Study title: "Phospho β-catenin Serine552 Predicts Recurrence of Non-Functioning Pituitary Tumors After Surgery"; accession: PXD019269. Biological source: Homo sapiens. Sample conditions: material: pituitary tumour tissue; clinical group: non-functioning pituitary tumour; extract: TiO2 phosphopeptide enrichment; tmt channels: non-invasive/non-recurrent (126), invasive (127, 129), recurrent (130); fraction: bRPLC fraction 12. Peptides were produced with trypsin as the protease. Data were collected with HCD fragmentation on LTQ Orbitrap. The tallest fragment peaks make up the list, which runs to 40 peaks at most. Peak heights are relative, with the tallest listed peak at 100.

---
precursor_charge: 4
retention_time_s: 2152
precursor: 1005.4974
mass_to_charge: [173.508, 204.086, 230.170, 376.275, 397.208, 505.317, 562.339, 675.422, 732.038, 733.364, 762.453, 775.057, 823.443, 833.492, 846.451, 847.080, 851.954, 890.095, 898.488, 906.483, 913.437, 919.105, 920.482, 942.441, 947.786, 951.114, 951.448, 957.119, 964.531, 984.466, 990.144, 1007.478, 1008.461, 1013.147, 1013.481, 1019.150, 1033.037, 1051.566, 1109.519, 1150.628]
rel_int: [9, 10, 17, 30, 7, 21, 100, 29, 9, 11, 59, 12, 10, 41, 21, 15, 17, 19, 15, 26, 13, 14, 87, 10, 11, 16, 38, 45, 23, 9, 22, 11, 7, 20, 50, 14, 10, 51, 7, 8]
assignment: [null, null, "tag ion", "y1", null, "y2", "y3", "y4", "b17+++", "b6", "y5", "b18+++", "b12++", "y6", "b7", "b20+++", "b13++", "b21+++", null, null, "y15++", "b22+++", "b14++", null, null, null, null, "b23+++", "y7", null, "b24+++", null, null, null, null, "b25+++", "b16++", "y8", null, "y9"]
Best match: [TMT6plex]-SSQGGSLPSEEK[TMT6plex]GHPQEESEESNVSMASLGEK[TMT6plex] [very strong]
Elemental formula: C158[13C]12H275N42[15N]3O64S
Bonds covered: 20 of 31
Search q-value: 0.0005
From protein: Secretogranin-1 (CHGB, P05060)
Measured neutral mass: 4017.960 Da